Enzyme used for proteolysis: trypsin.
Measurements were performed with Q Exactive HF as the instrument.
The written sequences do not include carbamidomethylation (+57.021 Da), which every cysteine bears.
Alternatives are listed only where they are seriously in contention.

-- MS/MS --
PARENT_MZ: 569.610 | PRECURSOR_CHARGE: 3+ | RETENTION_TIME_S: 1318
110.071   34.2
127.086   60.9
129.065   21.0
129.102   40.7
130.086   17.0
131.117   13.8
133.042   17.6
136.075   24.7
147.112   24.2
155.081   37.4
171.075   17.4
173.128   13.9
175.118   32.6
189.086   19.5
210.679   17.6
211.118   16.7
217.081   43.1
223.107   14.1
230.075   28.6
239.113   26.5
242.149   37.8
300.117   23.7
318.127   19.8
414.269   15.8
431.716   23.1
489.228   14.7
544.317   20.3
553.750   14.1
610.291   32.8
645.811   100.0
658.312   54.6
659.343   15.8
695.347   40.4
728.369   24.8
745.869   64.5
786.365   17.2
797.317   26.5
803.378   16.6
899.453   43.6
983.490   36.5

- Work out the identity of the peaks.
  133.042 [immonium C(cam)]; 175.118 [y1]; 189.086 [a2]; 217.081 [b2]; 300.117 [b3-H2O]; 318.127 [b3]; 431.716 [y7²⁺]; 489.228 [y8²⁺]; 553.750 [y9²⁺]; 610.291 [y10²⁺]; 645.811 [y11²⁺]; 695.347 [y12²⁺]; 745.869 [y13²⁺]; 803.378 [y14²⁺]

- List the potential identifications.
  TDTVALEDRNCGVTR
ID confidence: 0.99

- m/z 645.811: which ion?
  m/z 645.811 is due to y11²⁺, that is, the last 11 residues (ALEDRNCGVTR), charge 2+.

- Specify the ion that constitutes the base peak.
  The peak at m/z 645.811 belongs to y11²⁺, i.e. the last 11 residues (ALEDRNCGVTR), charge 2+.

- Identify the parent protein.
  ZP domain-containing protein-like (LOC116286477, A0A6P8H8V9, Actinia tenebrosa), residues 72 to 86.

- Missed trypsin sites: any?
  n = 1; after R9.